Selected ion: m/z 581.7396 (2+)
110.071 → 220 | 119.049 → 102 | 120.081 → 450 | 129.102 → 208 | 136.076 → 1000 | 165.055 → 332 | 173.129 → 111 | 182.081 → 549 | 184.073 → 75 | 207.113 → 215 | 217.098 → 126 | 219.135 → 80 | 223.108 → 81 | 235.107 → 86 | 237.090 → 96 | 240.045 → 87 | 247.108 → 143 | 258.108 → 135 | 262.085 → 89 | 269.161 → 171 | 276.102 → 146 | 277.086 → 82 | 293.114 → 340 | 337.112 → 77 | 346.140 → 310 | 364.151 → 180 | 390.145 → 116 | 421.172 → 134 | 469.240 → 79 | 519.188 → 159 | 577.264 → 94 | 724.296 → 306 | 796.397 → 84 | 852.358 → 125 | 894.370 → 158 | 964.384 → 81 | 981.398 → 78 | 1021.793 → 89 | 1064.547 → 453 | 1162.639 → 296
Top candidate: FSEVNM[+15.9949]QEY
Conf.: very strong
Modified residues: oxidation on M6; Molecular formula: C50H71N11O19S; Calculated mass: 1161.4648 Da; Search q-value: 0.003; Species: Homo sapiens; Order not fixed by the main ion series: F1-S2, V4-N5
Fragment matches: 136.08 is imm(Y) | 182.08 is y1 | 120.08 is imm(F) | 293.11 is y2-H2O | 346.14 is b3-H2O | 724.30 is b6 | 207.11 is a2 | 364.15 is b3 | 519.19 is internal NM[+15.9949]QE | 276.10 is internal M[+15.9949]Q | 258.11 is internal QE | 421.17 is y3-H2O | 217.10 is b2-H2O | 852.36 is b7 | 390.15 is internal NM[+15.9949]Q | 577.26 is b5 | 262.09 is internal NM[+15.9949] | 235.11 is b2 | 981.40 is b8

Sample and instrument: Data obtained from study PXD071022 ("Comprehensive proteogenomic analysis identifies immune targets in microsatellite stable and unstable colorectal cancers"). Source species: Homo sapiens. Sample details: material: primary tumor tissue (colon); clinical group: colorectal adenocarcinoma; extract: HLA class I peptides (W6/32 immunoprecipitation). The workflow contained no protease digestion step. Tandem mass spectra were obtained on Orbitrap Ascend.